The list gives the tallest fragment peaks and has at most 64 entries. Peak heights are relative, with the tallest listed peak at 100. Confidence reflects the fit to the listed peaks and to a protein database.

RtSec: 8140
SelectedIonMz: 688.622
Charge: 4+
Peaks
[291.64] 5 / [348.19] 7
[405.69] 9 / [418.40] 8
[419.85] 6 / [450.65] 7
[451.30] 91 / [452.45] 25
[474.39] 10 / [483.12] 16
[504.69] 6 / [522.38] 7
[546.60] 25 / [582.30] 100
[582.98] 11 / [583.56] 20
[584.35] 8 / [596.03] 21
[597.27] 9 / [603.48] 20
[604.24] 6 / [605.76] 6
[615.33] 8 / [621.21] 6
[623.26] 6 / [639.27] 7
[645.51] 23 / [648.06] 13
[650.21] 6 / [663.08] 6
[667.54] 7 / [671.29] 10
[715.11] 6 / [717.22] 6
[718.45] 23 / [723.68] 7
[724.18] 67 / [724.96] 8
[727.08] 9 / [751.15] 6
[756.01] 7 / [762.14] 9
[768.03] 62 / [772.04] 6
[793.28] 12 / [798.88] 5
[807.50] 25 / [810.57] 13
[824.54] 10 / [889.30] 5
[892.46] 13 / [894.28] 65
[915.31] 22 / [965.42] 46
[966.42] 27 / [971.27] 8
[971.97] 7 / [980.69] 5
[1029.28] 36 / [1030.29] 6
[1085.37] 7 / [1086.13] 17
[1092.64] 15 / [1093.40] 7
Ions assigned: y(1) +K[TMTpro] at 451.30; y(2) +M at 582.30; y(2)++ at 291.64; y(3)++ +I at 348.19; y(4) +D at 810.57; y(4)++ at 405.69; y(12)++ at 894.28; b(1) +[TMTpro]-L at 418.40; b(6) at 965.42; b(8)++ +PQ at 596.03; b(9)++ +V at 645.51; b(10)++ +Y at 727.08; b(13)++ +NDF at 915.31; b(15)++ +LD at 1029.28; y(1) iso1 at 452.45; b(6) iso1 at 966.42
Sequences that fit:
#1 [TMTpro]-LQFGSQPQVYNDFLDIMK[TMTpro] (confidence 99%)
Mods: a TMTpro tag on the N-terminus and a TMTpro tag on K18; Formula: C114[13C]14H197N25[15N]4O35S; Calculated monoisotopic mass: 2750.4599 Da; Explained intensity: 47%; Taxon: Mus musculus; Precursor neutral mass: 2750.459 Da

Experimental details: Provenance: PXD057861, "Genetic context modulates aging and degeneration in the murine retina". Derived from Mus musculus. Experimental condition: material: retina; mixed conditions: nine mouse strains at 4, 12 and 18 months, both sexes, plus pooled carrier channel. Digestion protease: trypsin. For these measurements the instrument was Orbitrap Eclipse and fragmentation was done by CID. Low-resolution MS/MS; allow 0.5 m/z on fragment masses.